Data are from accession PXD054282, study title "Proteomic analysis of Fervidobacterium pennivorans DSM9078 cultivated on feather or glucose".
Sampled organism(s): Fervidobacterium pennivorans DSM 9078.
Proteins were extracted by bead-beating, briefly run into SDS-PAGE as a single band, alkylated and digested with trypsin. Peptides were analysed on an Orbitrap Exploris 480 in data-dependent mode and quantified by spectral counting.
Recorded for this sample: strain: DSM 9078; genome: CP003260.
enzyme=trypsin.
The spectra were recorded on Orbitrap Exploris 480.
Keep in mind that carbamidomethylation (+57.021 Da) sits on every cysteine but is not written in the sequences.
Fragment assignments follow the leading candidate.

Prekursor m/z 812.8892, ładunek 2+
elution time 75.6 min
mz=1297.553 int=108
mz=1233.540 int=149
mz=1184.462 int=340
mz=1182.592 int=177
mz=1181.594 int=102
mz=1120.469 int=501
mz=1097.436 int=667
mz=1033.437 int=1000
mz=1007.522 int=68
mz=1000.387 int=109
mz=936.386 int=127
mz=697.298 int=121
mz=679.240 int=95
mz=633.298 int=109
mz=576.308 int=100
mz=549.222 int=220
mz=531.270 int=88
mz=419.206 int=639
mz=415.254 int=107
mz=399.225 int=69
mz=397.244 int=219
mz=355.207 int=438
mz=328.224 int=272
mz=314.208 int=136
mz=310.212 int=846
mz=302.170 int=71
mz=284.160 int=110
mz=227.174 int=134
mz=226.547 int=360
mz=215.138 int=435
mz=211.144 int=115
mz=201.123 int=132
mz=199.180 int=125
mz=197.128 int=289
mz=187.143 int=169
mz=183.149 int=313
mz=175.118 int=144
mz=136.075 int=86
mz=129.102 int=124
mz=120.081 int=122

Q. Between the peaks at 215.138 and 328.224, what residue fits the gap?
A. The gap equals 113.086 and corresponds to leucine or isoleucine (L/I), which has a residue mass of 113.084.

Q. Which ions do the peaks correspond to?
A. 136.075 (immonium Y) | 175.118 (y1) | 187.143 (a2) | 197.128 (b2-H2O) | 199.180 (internal LL-CO) | 201.123 (internal LS) | 215.138 (b2) | 227.174 (internal LL) | 310.212 (b3-H2O) | 314.208 (internal LLS) | 328.224 (b3) | 355.207 (y3-CH4SO) | 415.254 (internal TLLS) | 419.206 (y3) | 549.222 (y9++) | 633.298 (y5-CH4SO) | 679.240 (internal PGMDYD) | 697.298 (y5) | 936.386 (y8-CH4SO) | 1000.387 (y8) | 1033.437 (y9-CH4SO) | 1097.436 (y9) | 1120.469 (y10-CH4SO) | 1184.462 (y10) | 1297.553 (y11)

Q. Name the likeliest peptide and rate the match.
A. LTLLSPGMDYDPM(+15.99)R
Probability: 95%

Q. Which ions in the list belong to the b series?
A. b2 and b3.

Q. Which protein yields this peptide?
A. ABC-type dipeptide transport system, periplasmic component (Ferpe_1462, H9UDD8), residues 439 to 452.

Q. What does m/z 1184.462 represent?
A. m/z 1184.462, ion y10, the last 10 residues (SPGMDYDPMR), charge 1+.